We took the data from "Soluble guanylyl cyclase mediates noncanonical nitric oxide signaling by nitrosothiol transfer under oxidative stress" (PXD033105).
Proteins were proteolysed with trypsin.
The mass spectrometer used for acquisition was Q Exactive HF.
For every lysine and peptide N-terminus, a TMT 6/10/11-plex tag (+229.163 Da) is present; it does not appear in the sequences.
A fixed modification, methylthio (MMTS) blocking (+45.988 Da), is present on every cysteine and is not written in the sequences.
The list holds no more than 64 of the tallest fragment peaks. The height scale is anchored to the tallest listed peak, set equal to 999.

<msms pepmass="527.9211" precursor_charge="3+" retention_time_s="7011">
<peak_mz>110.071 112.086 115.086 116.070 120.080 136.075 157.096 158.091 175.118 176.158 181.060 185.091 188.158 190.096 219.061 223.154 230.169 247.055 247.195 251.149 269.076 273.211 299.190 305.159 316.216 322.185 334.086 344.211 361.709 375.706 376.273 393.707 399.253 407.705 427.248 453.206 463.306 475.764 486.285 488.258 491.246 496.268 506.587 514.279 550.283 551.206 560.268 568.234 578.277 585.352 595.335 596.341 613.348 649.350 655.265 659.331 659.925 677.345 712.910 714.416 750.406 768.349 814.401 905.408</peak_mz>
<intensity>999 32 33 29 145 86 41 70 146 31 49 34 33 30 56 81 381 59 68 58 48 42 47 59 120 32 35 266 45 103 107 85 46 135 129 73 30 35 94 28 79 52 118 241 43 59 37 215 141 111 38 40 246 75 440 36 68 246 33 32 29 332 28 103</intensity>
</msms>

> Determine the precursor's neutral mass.
It comes to 1580.741 Da, via (m/z − 1.00728) × 3.

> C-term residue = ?
Arginine, i.e. R.

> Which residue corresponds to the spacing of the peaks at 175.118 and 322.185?
The gap equals 147.067 and corresponds to phenylalanine (F), which has a residue mass of 147.068.

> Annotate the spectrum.
110.071 = immonium H, 112.086 = immonium R-NH3, 120.080 = immonium F, 157.096 = int(SP-CO), 158.091 = y1-NH3, 175.118 = y1, 185.091 = int(SP), 219.061 = int(PC-CO), 223.154 = int(HL-CO), 230.169 = intact tag, 247.055 = int(PC), 251.149 = int(HL), 305.159 = y2-NH3, 316.216 = a1, 322.185 = y2, 334.086 = int(SPC), 344.211 = b1, 407.705 = b5++, 427.248 = b2-CH4SO, 453.206 = y7++, 491.246 = b2, 506.587 = precursor-CH4SO+++, 514.279 = b3-CH4SO, 550.283 = a3, 551.206 = y4-NH3, 560.268 = b3-H2O, 568.234 = y4, 578.277 = b3, 613.348 = b4-CH4SO, 649.350 = a4, 655.265 = y5, 659.331 = b4-H2O, 677.345 = b4, 750.406 = b5-CH4SO, 768.349 = y6, 814.401 = b5, 905.408 = y7

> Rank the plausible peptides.
#1 NM[Oxidation]SVHLSPCFR, probability 99%

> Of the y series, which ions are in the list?
y1, y2, y4, y5, y6 and y7.